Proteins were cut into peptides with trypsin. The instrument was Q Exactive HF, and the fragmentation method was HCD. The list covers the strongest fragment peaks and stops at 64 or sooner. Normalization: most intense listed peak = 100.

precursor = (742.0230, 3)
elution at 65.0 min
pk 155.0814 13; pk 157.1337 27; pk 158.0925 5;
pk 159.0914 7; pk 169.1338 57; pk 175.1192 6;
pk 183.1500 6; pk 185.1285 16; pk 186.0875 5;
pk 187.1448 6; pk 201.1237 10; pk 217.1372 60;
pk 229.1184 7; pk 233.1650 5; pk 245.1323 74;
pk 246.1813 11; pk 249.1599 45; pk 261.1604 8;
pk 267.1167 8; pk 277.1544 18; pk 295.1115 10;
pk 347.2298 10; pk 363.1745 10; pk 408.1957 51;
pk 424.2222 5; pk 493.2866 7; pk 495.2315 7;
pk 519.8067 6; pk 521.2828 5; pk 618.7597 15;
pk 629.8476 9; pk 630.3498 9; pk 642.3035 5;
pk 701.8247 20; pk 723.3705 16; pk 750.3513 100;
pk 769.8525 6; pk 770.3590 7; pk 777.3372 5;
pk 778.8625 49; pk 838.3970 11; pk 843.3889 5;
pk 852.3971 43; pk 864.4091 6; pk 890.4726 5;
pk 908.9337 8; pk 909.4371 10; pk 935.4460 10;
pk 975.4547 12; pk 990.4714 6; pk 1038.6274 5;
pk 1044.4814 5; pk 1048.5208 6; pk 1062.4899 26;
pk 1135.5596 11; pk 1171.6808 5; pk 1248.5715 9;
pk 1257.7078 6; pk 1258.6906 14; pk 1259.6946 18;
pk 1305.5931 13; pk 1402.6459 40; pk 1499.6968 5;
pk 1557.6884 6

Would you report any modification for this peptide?
The answer is no.

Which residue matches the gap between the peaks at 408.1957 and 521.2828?
Peak-to-peak difference 113.0871; matches leucine or isoleucine (L/I), residue mass 113.0841.

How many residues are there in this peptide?
It contains 20 residues.

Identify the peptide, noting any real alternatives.
LMYIFGPPGWSHDGSTMTVK
Estimated confidence: 99%

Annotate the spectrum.
| m/z | ion |
|---|---|
| 155.0814 | int(GP) |
| 159.0914 | imm W |
| 201.1237 | int(TV) |
| 217.1372 | a2 |
| 233.1650 | int(IF-CO) |
| 245.1323 | b2 |
| 246.1813 | y2 |
| 249.1599 | int(YI-CO) |
| 261.1604 | int(IF) |
| 267.1167 | int(MY-CO) |
| 277.1544 | int(YI) |
| 295.1115 | int(MY) |
| 347.2298 | y3 |
| 408.1957 | b3 |
| 424.2222 | int(YIF) |
| 493.2866 | a4 |
| 521.2828 | b4 |
| 701.8247 | y13^2 |
| 723.3705 | y7 |
| 750.3513 | y14^2 |
| 769.8525 | y15-H2O^2 |
| 770.3590 | y15-H2O^2+i |
| 778.8625 | y15^2 |
| 838.3970 | y8 |
| 843.3889 | y16-H2O^2 |
| 852.3971 | y16^2 |
| 908.9337 | y17^2 |
| 909.4371 | y17^2+i |
| 975.4547 | y9 |
| 990.4714 | y18^2 |
| 1044.4814 | y10-H2O |
| 1062.4899 | y10 |
| 1248.5715 | y11 |
| 1305.5931 | y12 |
| 1402.6459 | y13 |
| 1499.6968 | y14 |

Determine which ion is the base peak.
What appears at m/z 750.3513 is y14^2, namely the last 14 residues (PPGWSHDGSTMTVK), charge 2+.

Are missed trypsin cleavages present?
It has none.